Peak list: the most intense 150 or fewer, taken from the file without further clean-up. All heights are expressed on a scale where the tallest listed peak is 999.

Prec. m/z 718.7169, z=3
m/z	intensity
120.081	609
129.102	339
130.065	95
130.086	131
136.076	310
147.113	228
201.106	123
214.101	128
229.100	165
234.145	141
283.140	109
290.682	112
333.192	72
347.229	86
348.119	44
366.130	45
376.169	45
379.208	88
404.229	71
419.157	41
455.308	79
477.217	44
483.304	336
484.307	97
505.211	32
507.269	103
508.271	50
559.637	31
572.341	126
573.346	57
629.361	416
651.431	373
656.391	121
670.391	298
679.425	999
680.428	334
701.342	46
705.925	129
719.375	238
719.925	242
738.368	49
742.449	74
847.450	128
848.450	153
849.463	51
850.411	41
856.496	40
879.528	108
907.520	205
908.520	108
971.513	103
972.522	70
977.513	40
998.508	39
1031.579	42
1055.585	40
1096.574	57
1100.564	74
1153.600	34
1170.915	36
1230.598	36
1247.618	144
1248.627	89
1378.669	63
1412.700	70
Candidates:
1. RVNLPVPMFEDNLGPQLSK | 99%
Modifications: none | Chemical formula: C96H156N26O28S | Monoisotopic mass: 2153.1303 Da | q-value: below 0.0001 | Protein: Coiled-coil domain-containing protein 8 (CCDC8, Q9H0W5) | Residues: 172-190
Interpreted peaks: y1 at 147.11 | y2 at 234.15 | y3 at 347.23 | y5 at 572.34 | y6 at 629.36 | y7 at 742.45 | y8 at 856.50 | y9 at 971.51 | y10 at 1100.56 | y11 at 1247.62 | y12 at 1378.67 | y13^2+ at 738.37 | b4 at 483.30 | b5^2+ at 290.68 | b6 at 679.43 | b8 at 907.52 | b12 at 1412.70 | y1-H2O at 129.10 | y1-NH3 at 130.09 | y11-NH3 at 1230.60 | b2-NH3^2+ at 120.08 | a4 at 455.31 | a6 at 651.43 | a8 at 879.53 | internal-PM-CO at 201.11 | internal-PM at 229.10 | internal-GPQ at 283.14 | internal-PMF at 376.17 | internal-PMFE at 505.21 | b4 iso1 at 484.31 | y5 iso1 at 573.35 | b6 iso1 at 680.43 | b8 iso1 at 908.52 | y9 iso1 at 972.52 | y11 iso1 at 1248.63

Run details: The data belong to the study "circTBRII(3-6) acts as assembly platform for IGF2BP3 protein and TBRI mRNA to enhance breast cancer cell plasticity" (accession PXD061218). The sample was taken from Homo sapiens. Sample conditions: strain: MDA-MB-231; material: cell lysate; extract: RNA pull-down with biotinylated antisense probe, on-bead tryptic digest. The proteins had been digested by trypsin. Acquired on Orbitrap Exploris 480 with HCD.